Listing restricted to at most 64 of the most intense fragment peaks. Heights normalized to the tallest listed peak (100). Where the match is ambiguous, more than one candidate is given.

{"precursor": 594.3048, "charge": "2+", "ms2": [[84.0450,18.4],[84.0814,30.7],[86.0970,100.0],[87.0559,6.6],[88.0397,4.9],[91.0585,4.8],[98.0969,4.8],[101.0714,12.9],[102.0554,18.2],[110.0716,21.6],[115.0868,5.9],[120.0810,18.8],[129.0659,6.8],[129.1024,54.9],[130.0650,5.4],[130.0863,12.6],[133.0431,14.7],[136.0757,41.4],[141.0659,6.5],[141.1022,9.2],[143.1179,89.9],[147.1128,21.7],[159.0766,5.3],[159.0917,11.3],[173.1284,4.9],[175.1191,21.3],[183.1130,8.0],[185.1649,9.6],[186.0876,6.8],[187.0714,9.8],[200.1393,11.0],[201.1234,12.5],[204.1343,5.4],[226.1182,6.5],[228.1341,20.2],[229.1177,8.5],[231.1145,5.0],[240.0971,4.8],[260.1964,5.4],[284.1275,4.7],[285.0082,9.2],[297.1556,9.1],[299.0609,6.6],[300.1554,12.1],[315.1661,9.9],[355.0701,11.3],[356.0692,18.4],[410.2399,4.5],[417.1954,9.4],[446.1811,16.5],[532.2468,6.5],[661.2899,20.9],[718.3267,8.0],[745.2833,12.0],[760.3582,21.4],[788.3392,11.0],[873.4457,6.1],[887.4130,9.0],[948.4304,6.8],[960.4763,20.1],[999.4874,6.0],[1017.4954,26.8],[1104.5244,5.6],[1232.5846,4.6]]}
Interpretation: (+57.02)-LGSLVENNER, fair
Identified fragments:
84.0450: immonium E-H2O
86.0970: immonium L/I
87.0559: immonium N
102.0554: immonium E
143.1179: a1
175.1191: y1
200.1393: a2
228.1341: b2
297.1556: b3-H2O
315.1661: b3
410.2399: b4-H2O
532.2468: y4
661.2899: y5
760.3582: y6
873.4457: y7
960.4763: y8
999.4874: y9-H2O
1017.4954: y9

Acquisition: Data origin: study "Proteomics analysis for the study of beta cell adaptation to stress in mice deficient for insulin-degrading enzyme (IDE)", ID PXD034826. In terms of species, the sample is from Mus musculus. Sample conditions: strain: NOD; material: pancreatic islets. Peptides were produced with trypsin as the protease. MS/MS acquired on timsTOF. Fragments with a clear isotope pattern were recalculated as singly charged ions.